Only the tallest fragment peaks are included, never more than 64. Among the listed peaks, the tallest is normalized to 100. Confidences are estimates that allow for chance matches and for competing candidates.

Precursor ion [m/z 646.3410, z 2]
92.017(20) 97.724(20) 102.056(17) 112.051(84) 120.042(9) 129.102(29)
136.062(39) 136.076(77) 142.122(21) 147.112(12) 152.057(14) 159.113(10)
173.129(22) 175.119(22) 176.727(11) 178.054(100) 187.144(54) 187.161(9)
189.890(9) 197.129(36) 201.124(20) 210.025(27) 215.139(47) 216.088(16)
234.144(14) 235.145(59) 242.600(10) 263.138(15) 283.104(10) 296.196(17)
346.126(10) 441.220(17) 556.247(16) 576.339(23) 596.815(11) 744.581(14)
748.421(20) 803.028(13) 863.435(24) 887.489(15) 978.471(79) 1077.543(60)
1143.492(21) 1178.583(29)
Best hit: ITVDDTATQLSK
Conf.: 0.99
Could also be: nothing close
Elemental formula: C54H94N14O22 | Precursor mass error: +0.6 ppm | Intensity explained: 37% | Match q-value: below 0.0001 | Observed mass: 1290.667 Da
Assigned peaks: 147.11 = y1+, 234.14 = y2+, 576.34 = y5+, 748.42 = y7+, 863.44 = y8+, 978.47 = y9+, 1077.54 = y10+, 1178.58 = y11+, 215.14 = b2+, 129.10 = y1-H2O+, 197.13 = b2-H2O+, 296.20 = b3-H2O+, 187.14 = a2+

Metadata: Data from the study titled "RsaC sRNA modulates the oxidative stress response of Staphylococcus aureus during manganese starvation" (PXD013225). Taxonomy: Staphylococcus aureus. Peptides were produced with trypsin as the protease.